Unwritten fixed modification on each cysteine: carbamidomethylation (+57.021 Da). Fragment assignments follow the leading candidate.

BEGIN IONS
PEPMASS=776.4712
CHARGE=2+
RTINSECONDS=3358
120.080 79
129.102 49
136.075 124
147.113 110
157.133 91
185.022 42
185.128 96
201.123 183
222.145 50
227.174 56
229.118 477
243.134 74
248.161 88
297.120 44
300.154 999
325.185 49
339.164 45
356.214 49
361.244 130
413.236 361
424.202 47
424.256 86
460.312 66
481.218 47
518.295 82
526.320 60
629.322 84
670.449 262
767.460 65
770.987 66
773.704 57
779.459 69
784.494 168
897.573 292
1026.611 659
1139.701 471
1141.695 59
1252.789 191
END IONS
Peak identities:
| m/z | ion |
|---|---|
| 129.102 | y1-H2O |
| 147.113 | y1 |
| 157.133 | int. LA-CO |
| 185.128 | int. LA |
| 201.123 | a2 |
| 227.174 | int. LI |
| 229.118 | b2 |
| 243.134 | int. IE |
| 248.161 | y2 |
| 300.154 | b3 |
| 325.185 | int. INP |
| 356.214 | int. LIE |
| 361.244 | y3 |
| 413.236 | b4 |
| 424.256 | int. NPLV |
| 460.312 | y4 |
| 526.320 | b5 |
| 670.449 | y6 |
| 767.460 | precursor-H2O++ |
| 784.494 | y7 |
| 897.573 | y8 |
| 1026.611 | y9 |
| 1139.701 | y10 |
| 1252.789 | y11 |
Candidate peptides:
  DLALIEINPLVITK, very strong
PTMs: none
Elemental formula: C72H126N16O21
Matched intensity: 85%
Cleavages seen: 11 of 13
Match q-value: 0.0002
Neutral mass: 1550.928 Da

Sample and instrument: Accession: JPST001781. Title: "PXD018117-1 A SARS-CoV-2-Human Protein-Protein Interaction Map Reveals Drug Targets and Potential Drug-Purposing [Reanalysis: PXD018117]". Cleavage enzyme: trypsin. Run on Q Exactive Plus.